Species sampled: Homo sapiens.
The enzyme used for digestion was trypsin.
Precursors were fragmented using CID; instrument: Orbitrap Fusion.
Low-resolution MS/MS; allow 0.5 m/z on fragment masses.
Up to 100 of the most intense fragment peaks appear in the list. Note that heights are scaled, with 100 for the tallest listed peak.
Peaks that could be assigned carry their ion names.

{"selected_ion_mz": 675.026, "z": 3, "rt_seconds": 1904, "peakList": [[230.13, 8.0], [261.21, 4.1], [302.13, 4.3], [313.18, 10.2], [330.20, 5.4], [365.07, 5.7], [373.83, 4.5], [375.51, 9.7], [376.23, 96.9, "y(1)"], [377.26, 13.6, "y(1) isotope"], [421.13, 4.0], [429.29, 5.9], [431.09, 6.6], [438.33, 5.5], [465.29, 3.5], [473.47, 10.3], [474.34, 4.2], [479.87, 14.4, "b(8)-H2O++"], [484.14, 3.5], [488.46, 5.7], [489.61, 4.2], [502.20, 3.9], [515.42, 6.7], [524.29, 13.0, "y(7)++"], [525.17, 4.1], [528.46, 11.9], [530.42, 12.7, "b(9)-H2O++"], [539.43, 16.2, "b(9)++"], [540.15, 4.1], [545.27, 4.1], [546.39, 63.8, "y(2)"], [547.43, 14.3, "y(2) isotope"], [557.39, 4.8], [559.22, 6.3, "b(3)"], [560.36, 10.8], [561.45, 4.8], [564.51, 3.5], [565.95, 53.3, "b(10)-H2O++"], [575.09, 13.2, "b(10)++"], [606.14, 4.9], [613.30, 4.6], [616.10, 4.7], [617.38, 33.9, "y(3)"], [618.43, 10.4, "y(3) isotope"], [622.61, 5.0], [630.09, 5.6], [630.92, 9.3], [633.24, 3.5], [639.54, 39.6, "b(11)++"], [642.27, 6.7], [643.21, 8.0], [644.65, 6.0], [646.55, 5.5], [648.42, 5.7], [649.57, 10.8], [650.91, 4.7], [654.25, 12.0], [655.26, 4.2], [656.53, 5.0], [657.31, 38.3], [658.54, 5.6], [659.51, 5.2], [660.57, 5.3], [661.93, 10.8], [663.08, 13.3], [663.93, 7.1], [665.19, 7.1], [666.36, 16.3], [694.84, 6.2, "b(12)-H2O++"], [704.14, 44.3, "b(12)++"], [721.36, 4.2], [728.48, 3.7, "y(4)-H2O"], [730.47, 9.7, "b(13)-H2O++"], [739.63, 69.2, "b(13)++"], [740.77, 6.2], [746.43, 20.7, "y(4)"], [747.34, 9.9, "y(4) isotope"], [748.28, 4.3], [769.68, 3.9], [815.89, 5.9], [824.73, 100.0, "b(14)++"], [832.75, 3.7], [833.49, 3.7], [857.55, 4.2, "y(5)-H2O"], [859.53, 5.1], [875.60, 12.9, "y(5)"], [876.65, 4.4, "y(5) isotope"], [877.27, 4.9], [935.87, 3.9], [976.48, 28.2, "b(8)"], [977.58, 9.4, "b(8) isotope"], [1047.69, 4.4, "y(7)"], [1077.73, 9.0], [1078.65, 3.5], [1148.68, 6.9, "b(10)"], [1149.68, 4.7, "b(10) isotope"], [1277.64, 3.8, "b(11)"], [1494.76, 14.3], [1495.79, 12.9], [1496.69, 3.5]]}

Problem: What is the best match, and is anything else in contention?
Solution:
- [TMT6plex]-EEASGSSVTAEEAK[Acetyl]K[TMT6plex]	99%

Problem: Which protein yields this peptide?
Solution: X-ray repair cross-complementing protein 5 (XRCC5, P13010), residues 689 to 703.

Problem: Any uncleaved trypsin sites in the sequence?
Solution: Zero.

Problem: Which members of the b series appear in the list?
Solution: b3, b8, b9, b10, b11, b12, b13 and b14.

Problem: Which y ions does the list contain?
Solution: y1, y2, y3, y4, y5 and y7.